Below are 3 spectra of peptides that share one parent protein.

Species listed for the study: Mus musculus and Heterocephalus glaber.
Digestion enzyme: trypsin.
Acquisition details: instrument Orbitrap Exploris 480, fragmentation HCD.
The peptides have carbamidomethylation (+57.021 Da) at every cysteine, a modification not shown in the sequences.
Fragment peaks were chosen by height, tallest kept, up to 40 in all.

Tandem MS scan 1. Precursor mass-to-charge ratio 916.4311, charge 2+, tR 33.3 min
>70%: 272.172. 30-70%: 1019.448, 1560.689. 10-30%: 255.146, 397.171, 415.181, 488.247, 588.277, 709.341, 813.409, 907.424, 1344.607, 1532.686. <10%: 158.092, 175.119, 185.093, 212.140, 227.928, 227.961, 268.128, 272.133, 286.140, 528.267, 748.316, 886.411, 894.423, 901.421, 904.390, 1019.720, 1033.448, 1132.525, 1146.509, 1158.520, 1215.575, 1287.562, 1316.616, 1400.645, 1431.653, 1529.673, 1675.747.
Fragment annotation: 175.119 is y1 | 272.172 is y2 | 488.247 is y4 | 1019.448 is y9 | 588.277 is y10^2 | 709.341 is y12^2 | 185.093 is b2 | 286.140 is b3 | 415.181 is b4 | 528.267 is b5 | 813.409 is b7 | 1215.575 is b11 | 1344.607 is b12 | 1431.653 is b13 | 1560.689 is b14 | 158.092 is y1-NH3 | 255.146 is y2-NH3 | 904.390 is y8-H2O | 1158.520 is y10-NH3 | 1287.562 is y11-NH3 | 1400.645 is y12-NH3 | 268.128 is b3-H2O | 397.171 is b4-H2O | 1316.616 is a12 | 1532.686 is a14 | 907.424 is precursor-H2O^2
Candidate peptides:
- (+42.01)-AATELERPSSMESEPR | 0.99

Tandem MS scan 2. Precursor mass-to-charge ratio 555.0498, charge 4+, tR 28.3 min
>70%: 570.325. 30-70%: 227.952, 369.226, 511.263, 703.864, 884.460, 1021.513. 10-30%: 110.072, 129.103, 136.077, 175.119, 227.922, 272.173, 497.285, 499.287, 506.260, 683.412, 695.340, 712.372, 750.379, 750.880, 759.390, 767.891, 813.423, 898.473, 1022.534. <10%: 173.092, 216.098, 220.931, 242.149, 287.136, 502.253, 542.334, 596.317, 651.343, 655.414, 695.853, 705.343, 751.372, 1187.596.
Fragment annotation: 175.119 is y1 | 272.173 is y2 | 369.226 is y3 | 497.285 is y4 | 712.372 is y6 | 813.423 is y7 | 884.460 is y8 | 1021.513 is y9 | 511.263 is y9^2 | 596.317 is y11^2 | 703.864 is y13^2 | 767.891 is y14^2 | 499.287 is b5 | 570.325 is b6 | 683.412 is b7 | 502.253 is y9-H2O^2 | 651.343 is y12-H2O^2 | 542.334 is a6 | 655.414 is a7 | 173.092 is internal-AT | 216.098 is internal-QS | 242.149 is internal-LQ | 287.136 is internal-SQA | 110.072 is immonium H
Candidate peptides:
- KAAVEALQSQAVHATSQQPPR | 0.99

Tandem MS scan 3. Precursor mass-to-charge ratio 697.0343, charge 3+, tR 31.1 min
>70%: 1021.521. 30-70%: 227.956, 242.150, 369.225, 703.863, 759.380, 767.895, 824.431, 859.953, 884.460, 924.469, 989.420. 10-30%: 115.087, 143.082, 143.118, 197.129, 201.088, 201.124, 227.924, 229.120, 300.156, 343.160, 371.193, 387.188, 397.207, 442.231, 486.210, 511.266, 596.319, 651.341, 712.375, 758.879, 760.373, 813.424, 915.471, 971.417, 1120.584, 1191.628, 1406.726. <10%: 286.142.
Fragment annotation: 369.225 is y3 | 712.375 is y6 | 813.424 is y7 | 884.460 is y8 | 1021.521 is y9 | 511.266 is y9^2 | 1120.584 is y10 | 1191.628 is y11 | 596.319 is y11^2 | 1406.726 is y13 | 703.863 is y13^2 | 767.895 is y14^2 | 824.431 is y15^2 | 859.953 is y16^2 | 924.469 is y17^2 | 143.082 is b2 | 242.150 is b3 | 371.193 is b4 | 442.231 is b5 | 651.341 is y12-H2O^2 | 758.879 is y14-H2O^2 | 759.380 is y14-NH3^2 | 915.471 is y17-H2O^2 | 115.087 is a2 | 201.088 is internal-EA | 201.124 is internal-VE-CO | 229.120 is internal-VE | 300.156 is internal-AVE
Candidate peptides:
- AAVEALQSQAVHATSQQPPR | 0.99

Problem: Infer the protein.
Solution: Septin (Sept8, A0AAX6NTR3, Heterocephalus glaber).

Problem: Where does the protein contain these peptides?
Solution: AATELERPSSMESEPR (2-17), KAAVEALQSQAVHATSQQPPR (402-422), AAVEALQSQAVHATSQQPPR (403-422).

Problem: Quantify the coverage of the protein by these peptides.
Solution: 8%, that is 37 of 483 residues.